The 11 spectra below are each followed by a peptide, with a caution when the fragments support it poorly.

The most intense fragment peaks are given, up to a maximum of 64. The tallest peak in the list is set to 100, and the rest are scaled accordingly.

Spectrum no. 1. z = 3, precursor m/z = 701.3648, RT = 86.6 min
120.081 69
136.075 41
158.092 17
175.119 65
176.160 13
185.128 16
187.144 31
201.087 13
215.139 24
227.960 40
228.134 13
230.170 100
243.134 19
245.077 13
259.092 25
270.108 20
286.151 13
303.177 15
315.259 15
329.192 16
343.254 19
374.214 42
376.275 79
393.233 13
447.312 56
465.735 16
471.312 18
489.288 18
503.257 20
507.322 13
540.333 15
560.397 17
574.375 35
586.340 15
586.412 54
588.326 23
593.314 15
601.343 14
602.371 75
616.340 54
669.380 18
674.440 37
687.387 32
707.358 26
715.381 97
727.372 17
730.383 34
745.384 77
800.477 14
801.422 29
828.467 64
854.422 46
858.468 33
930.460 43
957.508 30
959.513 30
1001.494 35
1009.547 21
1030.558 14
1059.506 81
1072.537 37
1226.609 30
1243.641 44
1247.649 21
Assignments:
175.119 y1
303.177 y2
374.214 y3
503.257 y4
616.340 y5
745.384 y6
858.468 y7
959.513 y8
1030.558 y9
343.254 b1
471.312 b2
586.340 b3
715.381 b4
828.467 b5
957.508 b6
1072.537 b7
158.092 y1-NH3
286.151 y2-NH3
727.372 y6-H2O
1226.609 b9-H2O
315.259 a1
687.387 a4
230.170 cleaved tag
Proposed peptide: (+229.16)-IQS(+27.99)ELEDATIELEAQR (prob. 85%)
Modified residues: a TMT 6/10/11-plex tag on the N-terminus and formylation on S3
Chemical formula: C86[13C]4H149N22[15N]O34
Precursor mass error: -0.8 ppm
Bond coverage: 15 of 15
Protein's organism: Drosophila melanogaster

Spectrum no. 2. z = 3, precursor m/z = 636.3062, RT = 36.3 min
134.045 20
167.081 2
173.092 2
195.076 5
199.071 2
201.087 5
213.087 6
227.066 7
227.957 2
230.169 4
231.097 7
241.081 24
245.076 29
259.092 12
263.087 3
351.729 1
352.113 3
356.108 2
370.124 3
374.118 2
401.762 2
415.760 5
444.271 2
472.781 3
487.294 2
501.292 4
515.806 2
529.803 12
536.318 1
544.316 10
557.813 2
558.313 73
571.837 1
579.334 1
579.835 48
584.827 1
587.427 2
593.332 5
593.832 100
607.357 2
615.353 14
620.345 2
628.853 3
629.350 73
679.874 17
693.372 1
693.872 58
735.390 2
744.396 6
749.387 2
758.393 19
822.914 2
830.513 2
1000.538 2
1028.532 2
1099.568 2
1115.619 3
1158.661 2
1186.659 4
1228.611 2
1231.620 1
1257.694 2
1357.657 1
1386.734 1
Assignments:
134.045 y1
263.087 y2
587.427 b1
351.729 b2²⁺
830.513 b3
415.760 b3²⁺
444.271 b4²⁺
472.781 b5²⁺
501.292 b6²⁺
529.803 b7²⁺
1115.619 b8
558.313 b8²⁺
1186.659 b9
593.832 b9²⁺
1257.694 b10
629.350 b10²⁺
1386.734 b11
693.872 b11²⁺
758.393 b12²⁺
822.914 b13²⁺
245.076 y2-H2O
374.118 y3-H2O
584.827 b9-H2O²⁺
620.345 b10-H2O²⁺
749.387 b12-H2O²⁺
1158.661 a9
173.092 AE-CO internal
201.087 AE internal
231.097 EE-CO internal
241.081 EE-H2O internal
259.092 EE internal
230.169 cleaved tag
Proposed peptide: (+229.16)-K(+229.16)N(+0.98)QGGGGGAAEEEED (prob. 90%) / (+229.16)-K(+229.16)NQ(+0.98)GGGGGAAEEEED (prob. 10%)
The doubt is over which residue is modified.
Modified residues: a TMT 6/10/11-plex tag on the N-terminus, a TMT 6/10/11-plex tag on K1 and deamidation on N2
Chemical formula: C71[13C]8H125N19[15N]2O33
Precursor mass error: +0.5 ppm
Bond coverage: 14 of 14
Protein's organism: Drosophila melanogaster

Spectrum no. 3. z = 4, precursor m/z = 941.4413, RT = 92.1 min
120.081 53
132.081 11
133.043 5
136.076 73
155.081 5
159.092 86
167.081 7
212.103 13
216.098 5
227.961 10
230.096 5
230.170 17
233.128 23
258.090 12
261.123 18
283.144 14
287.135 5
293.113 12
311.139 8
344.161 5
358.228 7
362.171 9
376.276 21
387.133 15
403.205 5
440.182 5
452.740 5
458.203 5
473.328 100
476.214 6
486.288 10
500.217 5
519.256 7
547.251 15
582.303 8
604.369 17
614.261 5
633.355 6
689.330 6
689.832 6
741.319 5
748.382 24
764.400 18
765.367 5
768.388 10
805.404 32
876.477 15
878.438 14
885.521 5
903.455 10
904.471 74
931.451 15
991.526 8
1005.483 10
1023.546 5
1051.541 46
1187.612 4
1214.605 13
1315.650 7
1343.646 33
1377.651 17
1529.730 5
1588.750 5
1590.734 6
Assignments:
376.276 y1
473.328 y2
604.369 y3
764.400 y4
878.438 y5
991.526 y6
1377.651 y9
689.330 y9²⁺
1588.750 y11
358.228 b1
486.288 b2
633.355 b3
748.382 b4
805.404 b5
904.471 b6
1051.541 b7
1214.605 b8
1343.646 b9
1529.730 b10
876.477 a6
1023.546 a7
1315.650 a9
212.103 PN internal
216.098 TN internal
230.096 PC(+57.02)-CO internal
233.128 PY-CO internal
258.090 PC(+57.02) internal
261.123 PY internal
283.144 FY-CO internal
287.135 TNA internal
293.113 YE internal
311.139 FY internal
344.161 PYT-H2O internal
362.171 PYT internal
387.133 PC(+57.02)E internal
440.182 FYE internal
476.214 PYTN internal
500.217 PC(+57.02)EL internal
547.251 PYTNA internal
614.261 PC(+57.02)ELN internal
120.081 imm F
133.043 imm C(cam)
136.076 imm Y
159.092 imm W
230.170 cleaved tag
689.832 y9²⁺ M+1
Proposed peptide: (+229.16)-QQFDGVFYEWVPYTNAPNPC(+57.02)ELNC(+57.02)MPK(+229.16) (prob. 90%)
Modified residues: a TMT 6/10/11-plex tag on the N-terminus, carbamidomethylation on C20, carbamidomethylation on C24 and a TMT 6/10/11-plex tag on K27
Chemical formula: C165[13C]8H250N38[15N]2O48S3
Precursor mass error: -9.6 ppm
Bond coverage: 18 of 26

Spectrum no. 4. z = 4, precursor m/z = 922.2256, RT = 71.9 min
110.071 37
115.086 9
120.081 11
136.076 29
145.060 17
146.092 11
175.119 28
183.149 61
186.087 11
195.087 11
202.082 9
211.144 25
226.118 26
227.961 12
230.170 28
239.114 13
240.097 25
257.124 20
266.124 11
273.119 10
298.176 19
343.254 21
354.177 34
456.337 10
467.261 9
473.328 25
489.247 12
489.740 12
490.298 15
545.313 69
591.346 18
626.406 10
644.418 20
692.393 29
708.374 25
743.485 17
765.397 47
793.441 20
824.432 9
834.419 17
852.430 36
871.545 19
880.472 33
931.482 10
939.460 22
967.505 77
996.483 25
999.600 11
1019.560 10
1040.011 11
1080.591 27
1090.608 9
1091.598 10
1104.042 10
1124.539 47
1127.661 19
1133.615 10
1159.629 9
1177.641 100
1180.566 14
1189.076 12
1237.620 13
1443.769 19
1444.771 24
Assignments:
175.119 y1
490.298 y4
591.346 y5
692.393 y6
793.441 y7
880.472 y8
967.505 y9
1080.591 y10
1177.641 y11
343.254 b1
545.313 b3
708.374 b4
765.397 b5
852.430 b6
939.460 b7
996.483 b8
1124.539 b9
1237.620 b10
1159.629 y11-H2O
834.419 b6-H2O
1189.076 b21-NH3²⁺
824.432 a6
145.060 GS internal
183.149 LP-CO internal
186.087 GQ internal
195.087 GH internal
202.082 NS internal
211.144 LP internal
257.124 QQ internal
266.124 HQ internal
273.119 SGQ internal
298.176 SLP internal
110.071 imm H
120.081 imm F
136.076 imm Y
230.170 cleaved tag
Proposed peptide: (+229.16)-LSDYGSSGQLNSGFLGHQQTSLPLSSTTTTITR at M+2 (prob. 90%)
Modified residues: a TMT 6/10/11-plex tag on the N-terminus
Chemical formula: C155[13C]4H256N43[15N]O56
Bond coverage: 18 of 32
Protein's organism: Drosophila melanogaster

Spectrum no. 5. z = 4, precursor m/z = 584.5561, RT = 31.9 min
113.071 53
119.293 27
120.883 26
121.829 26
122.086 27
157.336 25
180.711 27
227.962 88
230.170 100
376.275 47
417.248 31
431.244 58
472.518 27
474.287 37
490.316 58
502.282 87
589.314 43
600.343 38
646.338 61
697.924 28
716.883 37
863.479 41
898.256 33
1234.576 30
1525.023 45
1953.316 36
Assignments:
376.275 y1
490.316 y2
863.479 y6
431.244 b3
502.282 b4
589.314 b5
646.338 b6
474.287 a4
230.170 cleaved tag
Proposed peptide: (+229.16)-SGGASGTGTAQRPN(+0.98)GTSQNK(+229.16) (prob. 85%)
Modified residues: a TMT 6/10/11-plex tag on the N-terminus, deamidation on N14 and a TMT 6/10/11-plex tag on K20
Chemical formula: C88[13C]8H161N29[15N]2O36
Precursor mass error: +1.0 ppm
Bond coverage: 7 of 19
Protein's organism: Drosophila melanogaster

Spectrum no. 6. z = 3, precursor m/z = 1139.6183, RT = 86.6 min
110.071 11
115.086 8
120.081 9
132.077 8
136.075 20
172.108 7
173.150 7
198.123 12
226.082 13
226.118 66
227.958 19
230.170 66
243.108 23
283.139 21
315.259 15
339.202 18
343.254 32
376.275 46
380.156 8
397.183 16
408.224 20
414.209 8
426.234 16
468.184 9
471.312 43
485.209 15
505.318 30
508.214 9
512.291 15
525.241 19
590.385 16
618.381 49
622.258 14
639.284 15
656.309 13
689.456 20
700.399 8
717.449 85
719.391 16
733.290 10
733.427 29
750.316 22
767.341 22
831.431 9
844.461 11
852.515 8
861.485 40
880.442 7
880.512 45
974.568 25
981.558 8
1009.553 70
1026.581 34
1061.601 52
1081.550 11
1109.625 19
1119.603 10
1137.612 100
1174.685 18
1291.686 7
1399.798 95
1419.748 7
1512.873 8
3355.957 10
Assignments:
376.275 y1
505.318 y2
733.427 y4
861.485 y5
974.568 y6
1061.601 y7
1174.685 y8
1399.798 y10
700.399 y10²⁺
1512.873 y11
343.254 b1
471.312 b2
618.381 b3
717.449 b4
880.512 b5
1009.553 b6
1137.612 b7
1291.686 b9
1419.748 b10
844.461 y5-NH3
1119.603 b7-H2O
315.259 a1
590.385 a3
689.456 a4
852.515 a5
981.558 a6
1109.625 a7
198.123 QP-CO internal
226.118 QP internal
243.108 QN internal
283.139 QPG internal
339.202 QIP internal
397.183 PGQN internal
426.234 PQIS internal
485.209 QNQN internal
525.241 PGQNQ internal
639.284 PGQNQN internal
120.081 imm F
136.075 imm Y
230.170 cleaved tag
Proposed peptide: (+229.16)-IQFVYEQPGQNQNQIPQISIQDLEK(+229.16) at M+1 (prob. 95%)
Modified residues: a TMT 6/10/11-plex tag on the N-terminus and a TMT 6/10/11-plex tag on K25
Chemical formula: C147[13C]8H245N37[15N]2O47
Bond coverage: 18 of 24
Protein's organism: Drosophila melanogaster

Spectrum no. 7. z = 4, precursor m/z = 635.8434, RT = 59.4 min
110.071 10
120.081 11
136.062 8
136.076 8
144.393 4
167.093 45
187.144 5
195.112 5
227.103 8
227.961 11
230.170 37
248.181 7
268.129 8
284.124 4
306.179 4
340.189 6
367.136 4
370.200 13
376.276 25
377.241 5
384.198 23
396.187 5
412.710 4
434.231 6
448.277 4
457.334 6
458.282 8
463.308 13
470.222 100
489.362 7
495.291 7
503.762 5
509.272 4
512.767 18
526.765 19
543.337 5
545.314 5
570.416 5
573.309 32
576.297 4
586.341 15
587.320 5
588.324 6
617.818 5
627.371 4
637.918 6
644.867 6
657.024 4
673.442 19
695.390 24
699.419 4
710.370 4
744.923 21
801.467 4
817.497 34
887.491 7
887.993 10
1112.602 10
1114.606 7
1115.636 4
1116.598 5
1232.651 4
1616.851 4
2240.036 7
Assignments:
376.276 y1
463.308 y2
673.442 y4
495.291 y6²⁺
588.324 y8²⁺
644.867 y9²⁺
695.390 y10²⁺
744.923 y11²⁺
801.467 y12²⁺
887.491 y14²⁺
573.309 b3
384.198 b4²⁺
412.710 b5²⁺
470.222 b6²⁺
526.765 b7²⁺
576.297 b8²⁺
617.818 b9-H2O²⁺
545.314 a3
367.136 H(+57.02)GD internal
110.071 imm H
230.170 cleaved tag
887.993 y14²⁺ M+1
Proposed peptide: (+229.16)-DVEH(+57.02)GDIVTIGEC(+57.02)RPLSK(+229.16) (prob. 75%)

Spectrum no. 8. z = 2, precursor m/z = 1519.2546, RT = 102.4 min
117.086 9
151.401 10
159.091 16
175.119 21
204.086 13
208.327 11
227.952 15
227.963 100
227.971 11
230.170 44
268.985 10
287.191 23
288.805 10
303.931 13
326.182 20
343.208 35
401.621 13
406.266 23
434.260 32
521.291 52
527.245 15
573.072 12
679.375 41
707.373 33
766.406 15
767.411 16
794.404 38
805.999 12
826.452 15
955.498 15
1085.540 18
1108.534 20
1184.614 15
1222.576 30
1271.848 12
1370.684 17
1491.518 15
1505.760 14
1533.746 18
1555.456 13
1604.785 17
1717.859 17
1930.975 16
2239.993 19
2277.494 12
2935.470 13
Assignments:
175.119 y1
343.208 y3
826.452 y7
955.498 y8
1930.975 y16
287.191 b1
434.260 b2
521.291 b3
707.373 b4
794.404 b5
1505.760 b12
326.182 y3-NH3
406.266 a2
679.375 a4
766.406 a5
159.091 imm W
230.170 cleaved tag
Proposed peptide: (+229.16)-GFSWSPTDN(+0.98)VIAYWVEEQNQIPAR (prob. 10%) / (+229.16)-GFSWSPTDNVIAYWVEEQNQ(+0.98)IPAR (prob. 5%) / (+229.16)-GFSWSPTDNVIAYWVEEQ(+0.98)NQIPAR (prob. 5%)
The doubt is over which residue is modified.

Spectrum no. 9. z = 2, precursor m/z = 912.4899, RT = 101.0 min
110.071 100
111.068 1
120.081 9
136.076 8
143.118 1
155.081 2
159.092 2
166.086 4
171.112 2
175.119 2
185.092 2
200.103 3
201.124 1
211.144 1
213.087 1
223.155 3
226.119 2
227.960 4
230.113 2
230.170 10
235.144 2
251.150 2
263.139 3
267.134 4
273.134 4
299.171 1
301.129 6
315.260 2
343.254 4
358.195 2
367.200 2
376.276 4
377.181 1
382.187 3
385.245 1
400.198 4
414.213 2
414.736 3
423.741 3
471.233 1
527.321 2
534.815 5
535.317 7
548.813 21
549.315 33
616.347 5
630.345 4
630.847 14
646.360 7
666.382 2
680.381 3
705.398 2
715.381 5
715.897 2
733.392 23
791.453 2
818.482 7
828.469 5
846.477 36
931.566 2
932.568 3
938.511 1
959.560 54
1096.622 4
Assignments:
166.086 y1
267.134 y2
343.254 b1
646.360 b4
733.392 b5
846.477 b6
959.560 b7
1096.622 b8
548.813 b8²⁺
630.345 b9²⁺
377.181 y3-H2O
715.381 b5-H2O
828.469 b6-H2O
315.260 a1
705.398 a5
818.482 a6
931.566 a7
143.118 VA-CO internal
171.112 VA internal
200.103 AQ internal
201.124 SL internal
223.155 LH-CO internal
230.113 QT internal
235.144 YV-CO internal
251.150 LH internal
263.139 YV internal
273.134 HY-CO internal
299.171 VAQ internal
301.129 HY internal
400.198 HYV internal
414.213 LHY internal
471.233 HYVA internal
110.071 imm H
120.081 imm F
136.076 imm Y
230.170 cleaved tag
Proposed peptide: (+229.16)-LSSESLLHYVAQTF (prob. 99%)
Modified residues: a TMT 6/10/11-plex tag on the N-terminus
Chemical formula: C81[13C]4H131N18[15N]O25
Precursor mass error: -0.9 ppm
Bond coverage: 9 of 13
Protein's organism: Drosophila melanogaster

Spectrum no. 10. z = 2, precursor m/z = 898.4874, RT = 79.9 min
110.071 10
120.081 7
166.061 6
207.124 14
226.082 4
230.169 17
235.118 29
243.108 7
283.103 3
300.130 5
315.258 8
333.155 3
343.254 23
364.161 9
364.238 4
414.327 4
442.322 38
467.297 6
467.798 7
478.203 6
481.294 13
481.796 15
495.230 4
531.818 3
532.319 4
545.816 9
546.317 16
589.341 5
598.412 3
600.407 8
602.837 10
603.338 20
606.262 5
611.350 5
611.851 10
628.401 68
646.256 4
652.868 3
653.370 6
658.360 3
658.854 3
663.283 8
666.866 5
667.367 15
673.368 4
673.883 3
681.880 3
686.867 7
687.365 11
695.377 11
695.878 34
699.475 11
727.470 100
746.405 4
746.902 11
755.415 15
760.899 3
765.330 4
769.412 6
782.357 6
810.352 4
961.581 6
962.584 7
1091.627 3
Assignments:
343.254 b1
442.322 b2
628.401 b3
727.470 b4
961.581 b6
545.816 b7²⁺
602.837 b8²⁺
666.866 b9²⁺
695.377 b10²⁺
686.867 b10-NH3²⁺
315.258 a1
414.327 a2
600.407 a3
699.475 a4
207.124 PH-CO internal
235.118 PH internal
243.108 NQ internal
300.130 NQG internal
333.155 QGF internal
364.161 PHE internal
478.203 PHEN internal
606.262 PHENQ internal
663.283 PHENQG internal
110.071 imm H
120.081 imm F
230.169 cleaved tag
687.365 b10-NH3²⁺ M+1
Proposed peptide: (+229.16)-LVWVPHENQGFVAA (prob. 99%)
Modified residues: a TMT 6/10/11-plex tag on the N-terminus
Chemical formula: C82[13C]4H127N20[15N]O21
Precursor mass error: -1.0 ppm
Bond coverage: 9 of 13

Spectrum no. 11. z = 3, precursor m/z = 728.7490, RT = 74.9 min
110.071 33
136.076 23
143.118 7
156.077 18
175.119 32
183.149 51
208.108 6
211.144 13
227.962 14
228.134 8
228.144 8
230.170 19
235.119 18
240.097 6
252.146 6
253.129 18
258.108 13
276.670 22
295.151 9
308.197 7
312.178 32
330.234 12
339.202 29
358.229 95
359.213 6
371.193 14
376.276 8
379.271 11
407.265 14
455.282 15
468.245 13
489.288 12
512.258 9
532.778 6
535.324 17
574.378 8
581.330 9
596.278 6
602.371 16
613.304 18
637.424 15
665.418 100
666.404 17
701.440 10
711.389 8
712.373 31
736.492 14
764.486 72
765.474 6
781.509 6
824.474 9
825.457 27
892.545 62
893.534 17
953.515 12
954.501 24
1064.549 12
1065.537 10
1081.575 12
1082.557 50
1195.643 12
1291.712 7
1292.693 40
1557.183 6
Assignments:
175.119 y1
312.178 y2
512.258 y4
613.304 y5
712.373 y6
825.457 y7
954.501 y8
1082.557 y9
1195.643 y10
1292.693 y11
358.229 b1
455.282 b2
665.418 b4
764.486 b5
892.545 b6
295.151 y2-NH3
596.278 y5-NH3
1064.549 y9-H2O
1065.537 y9-NH3
532.778 y9-H2O²⁺
330.234 a1
637.424 a4
736.492 a5
183.149 PL-CO internal
211.144 PL internal
228.134 VQ internal
240.097 QE-H2O internal
258.108 QE internal
308.197 PPL internal
339.202 QPI internal
371.193 IQE internal
407.265 PPLV internal
468.245 PIQE internal
535.324 PPLVQ internal
581.330 PIQEI internal
110.071 imm H
230.170 cleaved tag
Proposed peptide: (+229.16)-QPPLVQPIQEIVTAQ(+0.98)HR (prob. 98%)
Modified residues: a TMT 6/10/11-plex tag on the N-terminus and deamidation on Q15
Chemical formula: C95[13C]4H163N26[15N]O28
Precursor mass error: -0.6 ppm
Bond coverage: 14 of 16
Protein's organism: Drosophila melanogaster

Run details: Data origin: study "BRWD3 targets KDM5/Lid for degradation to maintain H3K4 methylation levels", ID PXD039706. Organism(s): Drosophila melanogaster. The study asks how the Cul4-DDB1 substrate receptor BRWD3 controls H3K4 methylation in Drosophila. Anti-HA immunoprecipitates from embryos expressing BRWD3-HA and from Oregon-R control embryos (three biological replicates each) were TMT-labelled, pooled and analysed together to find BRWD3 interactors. Experimental condition: material: embryos; time: 18-24 h after egg laying; extract: anti-HA immunoprecipitation; mixed conditions: BRWD3-HA IP and Oregon-R control IP, 3 replicates each. Cleavage enzyme: trypsin. Measured on Orbitrap Fusion (HCD).